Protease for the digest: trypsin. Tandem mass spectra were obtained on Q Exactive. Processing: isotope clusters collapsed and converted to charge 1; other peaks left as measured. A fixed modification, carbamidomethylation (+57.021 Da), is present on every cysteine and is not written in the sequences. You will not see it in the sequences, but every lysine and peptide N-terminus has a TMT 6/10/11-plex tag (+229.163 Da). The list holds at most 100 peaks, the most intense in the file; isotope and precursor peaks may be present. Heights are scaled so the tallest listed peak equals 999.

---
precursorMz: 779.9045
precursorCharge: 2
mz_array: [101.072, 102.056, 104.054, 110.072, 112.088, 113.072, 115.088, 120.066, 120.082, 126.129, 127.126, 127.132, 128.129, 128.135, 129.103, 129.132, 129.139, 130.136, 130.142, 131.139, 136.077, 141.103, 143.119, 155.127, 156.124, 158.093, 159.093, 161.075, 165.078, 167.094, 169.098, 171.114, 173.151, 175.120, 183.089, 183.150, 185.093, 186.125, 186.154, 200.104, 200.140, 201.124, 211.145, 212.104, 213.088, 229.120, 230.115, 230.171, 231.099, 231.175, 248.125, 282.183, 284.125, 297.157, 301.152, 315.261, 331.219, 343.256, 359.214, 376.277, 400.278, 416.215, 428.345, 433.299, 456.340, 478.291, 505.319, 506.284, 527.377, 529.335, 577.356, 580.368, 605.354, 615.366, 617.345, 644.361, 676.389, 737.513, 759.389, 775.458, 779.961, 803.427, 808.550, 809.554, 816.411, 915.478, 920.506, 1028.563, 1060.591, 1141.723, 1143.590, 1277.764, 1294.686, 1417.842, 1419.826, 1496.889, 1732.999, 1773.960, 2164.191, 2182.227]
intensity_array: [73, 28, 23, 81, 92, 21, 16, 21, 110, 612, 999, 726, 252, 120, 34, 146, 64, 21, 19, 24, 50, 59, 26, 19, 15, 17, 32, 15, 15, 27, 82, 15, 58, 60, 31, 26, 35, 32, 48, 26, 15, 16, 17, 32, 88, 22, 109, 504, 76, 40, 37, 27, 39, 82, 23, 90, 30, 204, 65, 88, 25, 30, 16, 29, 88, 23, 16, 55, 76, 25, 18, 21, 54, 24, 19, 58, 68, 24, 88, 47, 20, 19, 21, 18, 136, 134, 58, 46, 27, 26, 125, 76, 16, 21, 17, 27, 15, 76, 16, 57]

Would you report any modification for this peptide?
No, there is none to report.

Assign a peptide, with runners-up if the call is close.
LWDDGVIDPAQT (near certain)

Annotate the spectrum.
y1: 120.066
y2: 248.125
y4: 416.215
b1: 343.256
b2: 529.335
b3: 644.361
b4: 759.389
b5: 816.411
b6: 915.478
b7: 1028.563
b8: 1143.590
y1-H2O: 102.056
y2-H2O: 230.115
y2-NH3: 231.099
y3-H2O: 301.152
a1: 315.261
int(DPA): 284.125
int(PAQ): 297.157
imm. Q: 101.072
imm. W: 159.093
cleaved tag: 230.171
tag reporter: 126.129
tag reporter: 127.126
tag reporter: 127.132
tag reporter: 128.129
tag reporter: 128.135
tag reporter: 129.132
tag reporter: 129.139
tag reporter: 130.136
tag reporter: 130.142
tag reporter: 131.139
cleaved tag isotope: 231.175